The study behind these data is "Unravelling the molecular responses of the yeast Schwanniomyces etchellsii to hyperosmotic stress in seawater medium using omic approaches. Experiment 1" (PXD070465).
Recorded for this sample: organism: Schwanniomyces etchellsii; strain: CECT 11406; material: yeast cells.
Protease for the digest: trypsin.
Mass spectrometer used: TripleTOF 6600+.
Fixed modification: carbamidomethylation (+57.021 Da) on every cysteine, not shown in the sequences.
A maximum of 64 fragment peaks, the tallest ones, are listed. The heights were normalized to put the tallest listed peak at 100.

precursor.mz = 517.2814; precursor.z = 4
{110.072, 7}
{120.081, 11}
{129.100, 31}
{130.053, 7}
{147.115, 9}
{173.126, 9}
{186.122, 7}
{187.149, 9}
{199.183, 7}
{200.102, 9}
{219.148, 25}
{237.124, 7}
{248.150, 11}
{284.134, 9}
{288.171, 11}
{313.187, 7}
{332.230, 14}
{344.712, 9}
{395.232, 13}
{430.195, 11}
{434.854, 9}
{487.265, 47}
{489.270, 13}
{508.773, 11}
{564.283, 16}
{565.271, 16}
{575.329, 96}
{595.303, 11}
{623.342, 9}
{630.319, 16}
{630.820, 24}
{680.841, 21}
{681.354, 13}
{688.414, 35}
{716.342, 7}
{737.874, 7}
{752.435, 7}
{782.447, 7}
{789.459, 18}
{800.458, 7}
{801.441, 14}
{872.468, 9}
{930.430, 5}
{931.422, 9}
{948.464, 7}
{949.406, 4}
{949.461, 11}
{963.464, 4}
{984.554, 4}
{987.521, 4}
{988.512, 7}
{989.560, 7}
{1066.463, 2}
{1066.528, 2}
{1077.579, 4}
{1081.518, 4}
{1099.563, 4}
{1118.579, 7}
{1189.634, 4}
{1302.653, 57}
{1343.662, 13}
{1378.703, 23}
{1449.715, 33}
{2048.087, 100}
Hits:
  QALHDKLAAEAETIGWGKK, 0.99
Modifications: none; Chemical formula: C92H148N26O28; Theoretical neutral mass: 2065.0956 Da; Error: +0.4 ppm; Intensity explained: 42%; Cleavages seen: 12 of 18; Precursor neutral mass: 2065.096 Da
Matched peaks:
m/z 110.07: Imm-H
m/z 129.10: y_1-18
m/z 147.12: y_1
m/z 200.10: b_2
m/z 288.17: y_5^2
m/z 313.19: b_3
m/z 332.23: y_3
m/z 344.71: y_6^2
m/z 395.23: y_7^2
m/z 565.27: b_5
m/z 575.33: y_5
m/z 595.30: y_11^2
m/z 630.32: b_12-18^2
m/z 630.82: y_12^2
m/z 680.84: b_13-18^2
m/z 688.41: y_6
m/z 737.87: b_14-17^2
m/z 789.46: y_7
m/z 989.56: y_9
m/z 1077.58: b_10
m/z 1118.58: y_10
m/z 1189.63: y_11
m/z 1378.70: b_13